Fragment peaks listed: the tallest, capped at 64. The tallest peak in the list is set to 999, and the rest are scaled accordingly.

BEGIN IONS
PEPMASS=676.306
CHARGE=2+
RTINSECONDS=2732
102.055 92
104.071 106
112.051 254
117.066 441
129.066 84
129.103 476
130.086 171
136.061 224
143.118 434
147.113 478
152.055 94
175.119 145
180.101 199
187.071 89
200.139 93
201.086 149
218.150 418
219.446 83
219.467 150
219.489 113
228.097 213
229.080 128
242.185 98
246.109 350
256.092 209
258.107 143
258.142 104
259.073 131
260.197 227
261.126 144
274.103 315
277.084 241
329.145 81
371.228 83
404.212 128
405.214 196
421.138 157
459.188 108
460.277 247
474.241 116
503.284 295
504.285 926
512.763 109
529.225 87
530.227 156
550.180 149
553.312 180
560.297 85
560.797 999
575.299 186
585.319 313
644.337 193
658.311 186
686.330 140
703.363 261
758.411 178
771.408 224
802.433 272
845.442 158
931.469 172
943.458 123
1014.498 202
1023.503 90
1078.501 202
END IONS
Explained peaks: 147.11 [y1]; 260.20 [y2]; 460.28 [y4]; 575.30 [y5]; 703.36 [y6]; 802.43 [y7]; 931.47 [y8]; 1078.50 [y9]; 274.10 [b2]; 421.14 [b3]; 550.18 [b4]; 129.10 [y1-H2O]; 130.09 [y1-NH3]; 242.19 [y2-H2O]; 371.23 [y3-H2O]; 686.33 [y6-NH3]; 256.09 [b2-H2O]; 117.07 [a1]; 246.11 [a2]; 102.06 [immonium E]
Peptide call: [+57.0215]-SEM[+15.9949]EVQDAELK
How sure: medium
Other contenders: SE[+57.0215]M[+15.9949]EVQDAELK, very low
Positional isomers that this scan does not fully resolve.
Measured neutral mass: 1350.597 Da

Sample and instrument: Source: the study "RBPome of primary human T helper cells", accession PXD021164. Taxonomy: Homo sapiens. Protease used: trypsin. MS/MS on Q Exactive HF, fragmentation by HCD.